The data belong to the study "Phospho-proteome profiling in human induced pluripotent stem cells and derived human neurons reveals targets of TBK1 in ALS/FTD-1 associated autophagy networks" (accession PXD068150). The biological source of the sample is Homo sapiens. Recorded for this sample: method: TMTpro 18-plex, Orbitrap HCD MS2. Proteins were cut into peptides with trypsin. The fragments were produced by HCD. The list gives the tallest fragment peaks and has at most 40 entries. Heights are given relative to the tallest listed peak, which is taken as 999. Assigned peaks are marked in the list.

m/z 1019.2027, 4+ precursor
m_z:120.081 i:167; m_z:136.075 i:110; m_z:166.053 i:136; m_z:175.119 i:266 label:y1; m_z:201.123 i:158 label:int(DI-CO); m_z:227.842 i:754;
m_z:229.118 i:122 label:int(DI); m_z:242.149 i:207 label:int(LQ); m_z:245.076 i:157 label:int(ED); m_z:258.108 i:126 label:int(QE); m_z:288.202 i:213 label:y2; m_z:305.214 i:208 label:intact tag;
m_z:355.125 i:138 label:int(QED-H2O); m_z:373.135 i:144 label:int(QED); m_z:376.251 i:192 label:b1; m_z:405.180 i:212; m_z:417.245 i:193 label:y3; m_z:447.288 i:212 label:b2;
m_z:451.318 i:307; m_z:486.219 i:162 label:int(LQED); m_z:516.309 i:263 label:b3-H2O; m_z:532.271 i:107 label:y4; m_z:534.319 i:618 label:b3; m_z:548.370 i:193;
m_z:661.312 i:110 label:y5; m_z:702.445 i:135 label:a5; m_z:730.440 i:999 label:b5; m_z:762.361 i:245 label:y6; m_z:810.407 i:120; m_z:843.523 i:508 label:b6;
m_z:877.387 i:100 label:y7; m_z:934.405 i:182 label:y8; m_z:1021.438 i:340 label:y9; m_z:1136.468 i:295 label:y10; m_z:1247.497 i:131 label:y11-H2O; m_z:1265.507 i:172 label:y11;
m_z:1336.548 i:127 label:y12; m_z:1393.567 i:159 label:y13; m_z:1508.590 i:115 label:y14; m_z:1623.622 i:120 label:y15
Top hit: (+304.21)-AASPVLQEDIDIEGVQS(+79.97)EGQDN(+0.98)GAEDSGDTEDELR (confidence 90%)
Chemical formula: C156[13C]7H259N42[15N]2O75P; Theoretical neutral mass: 4072.7719 Da; Precursor mass error: +2.4 ppm; Matched intensity: 78%; Bonds covered: 20 of 34; Protein's organism: Homo sapiens